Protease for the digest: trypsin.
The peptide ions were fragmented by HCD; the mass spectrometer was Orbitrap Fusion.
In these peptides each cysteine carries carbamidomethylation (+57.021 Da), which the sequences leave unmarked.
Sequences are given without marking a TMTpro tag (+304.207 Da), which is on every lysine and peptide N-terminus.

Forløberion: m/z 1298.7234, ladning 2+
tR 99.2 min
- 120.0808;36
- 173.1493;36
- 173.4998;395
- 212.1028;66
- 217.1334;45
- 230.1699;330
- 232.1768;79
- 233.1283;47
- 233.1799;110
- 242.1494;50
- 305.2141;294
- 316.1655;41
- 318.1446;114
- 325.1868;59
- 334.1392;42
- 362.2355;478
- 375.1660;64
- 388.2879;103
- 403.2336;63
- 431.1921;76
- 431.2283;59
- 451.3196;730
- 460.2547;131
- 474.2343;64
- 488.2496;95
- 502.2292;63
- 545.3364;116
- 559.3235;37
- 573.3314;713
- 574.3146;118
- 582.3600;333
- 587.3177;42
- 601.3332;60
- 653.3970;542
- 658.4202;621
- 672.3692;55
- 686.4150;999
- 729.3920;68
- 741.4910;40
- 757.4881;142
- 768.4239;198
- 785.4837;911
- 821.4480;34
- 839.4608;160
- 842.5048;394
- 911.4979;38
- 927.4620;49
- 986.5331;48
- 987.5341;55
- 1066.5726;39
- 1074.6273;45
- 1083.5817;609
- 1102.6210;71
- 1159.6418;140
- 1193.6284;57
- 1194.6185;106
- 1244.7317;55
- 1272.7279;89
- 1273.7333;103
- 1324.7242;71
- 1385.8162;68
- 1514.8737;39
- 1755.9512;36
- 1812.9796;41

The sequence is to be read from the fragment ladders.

The neutral mass is 2595.432 Da for the 2+ precursor at m/z 1298.7234.

y series (read from the C-terminus; start 19.018, water plus a proton):
y1 451.3196: +432.3018 = K(+304.21)
y2 582.3600: +131.0404 = M
y3 653.3970: +71.0370 = A
y4 768.4239: +115.0269 = D
y5 839.4608: +71.0369 = A
y6 986.5331: +147.0723 = F
y7 1083.5817: +97.0486 = P
y9 1324.7242: +241.1425 = a gap, perhaps L/I + Q
From the final y ion to the whole peptide (MH+): 1271.72 = an unresolved gap

Stepping through the b ions from the N-terminus, beginning from a proton (1.007):
b1 362.2355: +361.2282 = G with the terminal +304.21
b3 573.3314: +211.0959 = a gap, perhaps N + P
b4 686.4150: +113.0836 = L/I
b5 785.4837: +99.0687 = V
b6 842.5048: +57.0211 = G
b8 1102.6210: +260.1162 = a gap, perhaps L/I + M(+15.99), or P + Y
b9 1159.6418: +57.0208 = G
b10 1272.7279: +113.0861 = L/I
b11 1385.8162: +113.0883 = L/I

From b 1385.8162, y 1083.5817 and the neutral mass: 128.05 = Q

Result: G{211.0959}LVG{260.1162}GLLQPFADAMK, incomplete where a mass is shown. L is written for L/I.

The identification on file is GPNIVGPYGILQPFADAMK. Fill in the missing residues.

The gap of 211.0959 is PN, calculated 211.096.
The gap of 260.1162 is PY, calculated 260.116.
Calculated mass 2595.438 Da; observed 2595.432 Da.

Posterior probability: 0.99
Assignments: y1 = 451.3196, y2 = 582.3600, y3 = 653.3970, y4 = 768.4239, y5 = 839.4608, y6 = 986.5331, y7 = 1083.5817, y9 = 1324.7242, b1 = 362.2355, b3 = 573.3314, b4 = 686.4150, b5 = 785.4837, b6 = 842.5048, b8 = 1102.6210, b9 = 1159.6418, b10 = 1272.7279, b11 = 1385.8162, y5-H2O = 821.4480, y8-H2O = 1193.6284, y8-NH3 = 1194.6185, a3 = 545.3364, a4 = 658.4202, a5 = 757.4881, a8 = 1074.6273, a10 = 1244.7317, int. PN = 212.1028, int. LQ = 242.1494, int. PFA = 316.1655, int. GPY = 318.1446, int. PNI = 325.1868, int. FAD = 334.1392, int. GPYG = 375.1660, int. PFAD = 431.1921, int. PYGI = 431.2283, int. PFADA = 502.2292, int. PYGILQ = 672.3692, imm F = 120.0808, whole tag = 305.2141, y6 M+1 = 987.5341, b10 M+1 = 1273.7333